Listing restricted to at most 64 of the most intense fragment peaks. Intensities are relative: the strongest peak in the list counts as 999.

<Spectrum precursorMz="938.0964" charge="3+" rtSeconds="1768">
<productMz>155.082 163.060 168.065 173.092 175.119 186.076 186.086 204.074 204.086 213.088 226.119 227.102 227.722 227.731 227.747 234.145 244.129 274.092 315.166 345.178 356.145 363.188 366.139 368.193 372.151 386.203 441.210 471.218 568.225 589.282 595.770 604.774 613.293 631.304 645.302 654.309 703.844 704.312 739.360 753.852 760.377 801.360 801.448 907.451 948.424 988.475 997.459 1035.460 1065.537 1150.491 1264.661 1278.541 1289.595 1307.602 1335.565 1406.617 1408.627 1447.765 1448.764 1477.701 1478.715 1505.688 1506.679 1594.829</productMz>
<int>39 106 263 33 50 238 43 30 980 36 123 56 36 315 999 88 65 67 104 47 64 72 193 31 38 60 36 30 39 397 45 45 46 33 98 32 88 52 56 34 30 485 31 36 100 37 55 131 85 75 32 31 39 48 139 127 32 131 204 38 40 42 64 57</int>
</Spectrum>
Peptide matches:
#1 ATAAASGTTSSSNTVVAGQDSFPDPEESK, 0.99
PTMs: none
Formula: C115H182N32O50
Calculated mass: 2811.2683 Da
Share of listed intensity explained: 38%
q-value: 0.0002
Neutral mass: 2811.267 Da
Identified fragments:
- 155.082: b2-H2O
- 173.092: b2
- 226.119: b3-H2O
- 234.145: y2
- 244.129: b3
- 315.166: b4
- 345.178: y3-H2O
- 356.145: int(PEE)
- 363.188: y3
- 368.193: b5-H2O
- 372.151: int(AGQD)
- 386.203: b5
- 568.225: int(PDPEE)
- 589.282: y5
- 613.293: b8-H2O
- 631.304: b8
- 704.312: y6
- 801.360: y7
- 948.424: y8
- 997.459: y19²⁺
- 1035.460: y9
- 1150.491: y10
- 1278.541: y11
- 1289.595: b15-H2O
- 1307.602: b15
- 1335.565: y12
- 1406.617: y13
- 1477.701: b17
- 1478.715: b17 isotope
- 1505.688: y14
- 1506.679: y14 isotope

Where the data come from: Digestion protease: trypsin. Fragmented using HCD.